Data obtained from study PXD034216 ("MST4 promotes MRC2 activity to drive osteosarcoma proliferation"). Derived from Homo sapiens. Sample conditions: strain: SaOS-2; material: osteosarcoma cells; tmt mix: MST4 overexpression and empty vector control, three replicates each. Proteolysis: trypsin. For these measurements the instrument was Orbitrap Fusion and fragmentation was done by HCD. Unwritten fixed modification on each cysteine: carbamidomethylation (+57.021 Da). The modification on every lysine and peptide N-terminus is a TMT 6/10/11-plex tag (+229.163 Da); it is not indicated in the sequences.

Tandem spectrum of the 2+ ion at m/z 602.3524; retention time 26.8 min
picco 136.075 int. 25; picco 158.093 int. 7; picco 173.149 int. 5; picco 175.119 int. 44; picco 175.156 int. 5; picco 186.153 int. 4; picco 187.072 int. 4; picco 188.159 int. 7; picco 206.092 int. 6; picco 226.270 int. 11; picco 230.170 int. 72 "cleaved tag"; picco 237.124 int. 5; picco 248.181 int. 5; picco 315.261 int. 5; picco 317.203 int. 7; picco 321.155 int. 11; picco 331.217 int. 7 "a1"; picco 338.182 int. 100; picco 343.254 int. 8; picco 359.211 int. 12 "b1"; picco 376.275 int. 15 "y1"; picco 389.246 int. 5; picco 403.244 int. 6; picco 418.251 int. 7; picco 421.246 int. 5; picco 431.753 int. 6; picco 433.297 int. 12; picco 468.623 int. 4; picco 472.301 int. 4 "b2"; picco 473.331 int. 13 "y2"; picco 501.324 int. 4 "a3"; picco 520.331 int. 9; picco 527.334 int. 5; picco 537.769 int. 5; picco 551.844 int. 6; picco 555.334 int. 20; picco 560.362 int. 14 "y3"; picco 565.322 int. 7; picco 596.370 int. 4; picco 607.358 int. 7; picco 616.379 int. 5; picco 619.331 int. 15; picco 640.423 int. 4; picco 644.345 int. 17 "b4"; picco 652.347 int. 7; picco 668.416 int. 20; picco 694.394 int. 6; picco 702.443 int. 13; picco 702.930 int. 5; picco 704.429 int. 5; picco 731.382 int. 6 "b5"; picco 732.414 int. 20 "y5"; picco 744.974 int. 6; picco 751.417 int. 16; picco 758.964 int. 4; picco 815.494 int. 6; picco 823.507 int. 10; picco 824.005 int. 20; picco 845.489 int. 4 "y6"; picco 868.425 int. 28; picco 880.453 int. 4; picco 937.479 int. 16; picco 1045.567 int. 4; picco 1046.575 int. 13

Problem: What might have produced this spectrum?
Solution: ELGDSPK - 95%

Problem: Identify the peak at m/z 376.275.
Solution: m/z: 376.275 | Ion: y1 | Description: the last residue (K), charge 1+

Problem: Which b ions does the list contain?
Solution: b1, b2, b4 and b5.

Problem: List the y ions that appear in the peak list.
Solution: y1, y2, y3, y5 and y6.